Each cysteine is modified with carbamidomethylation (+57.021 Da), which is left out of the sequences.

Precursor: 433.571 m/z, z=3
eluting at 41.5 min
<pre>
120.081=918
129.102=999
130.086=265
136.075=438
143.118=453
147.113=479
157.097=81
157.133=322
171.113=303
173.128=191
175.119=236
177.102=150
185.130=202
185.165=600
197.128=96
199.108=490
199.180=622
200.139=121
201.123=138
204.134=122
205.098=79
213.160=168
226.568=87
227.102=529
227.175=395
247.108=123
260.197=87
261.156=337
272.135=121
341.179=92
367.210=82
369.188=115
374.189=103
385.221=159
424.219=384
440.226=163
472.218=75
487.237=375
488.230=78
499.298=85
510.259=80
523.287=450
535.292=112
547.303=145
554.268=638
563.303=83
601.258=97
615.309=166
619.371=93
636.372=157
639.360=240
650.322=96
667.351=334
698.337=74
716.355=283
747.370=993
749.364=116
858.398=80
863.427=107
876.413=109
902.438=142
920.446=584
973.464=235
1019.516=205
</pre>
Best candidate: ILVPEPDKMEK
Posterior probability: 99%
Modifications: none | Calculated monoisotopic mass: 1297.6952 Da | Matched intensity: 30% | Backbone bonds with an ion: 7 of 10 | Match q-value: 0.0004 | Species: Fervidobacterium pennivorans | Precursor neutral mass: 1297.691 Da
Fragment ions:
129.10  y1-H2O
747.37  y6
199.18  a2
147.11  y1
227.18  b2
487.24  y8^2
130.09  y1-NH3
973.46  y8
535.29  y4
876.41  y7
374.19  y6^2
650.32  y5
341.18  int(PDK)
858.40  y7-H2O

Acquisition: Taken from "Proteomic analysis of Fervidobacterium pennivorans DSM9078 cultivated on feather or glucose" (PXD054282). Taxonomy: Fervidobacterium pennivorans DSM 9078. The peptides come from proteins digested with trypsin. The instrument was Orbitrap Exploris 480.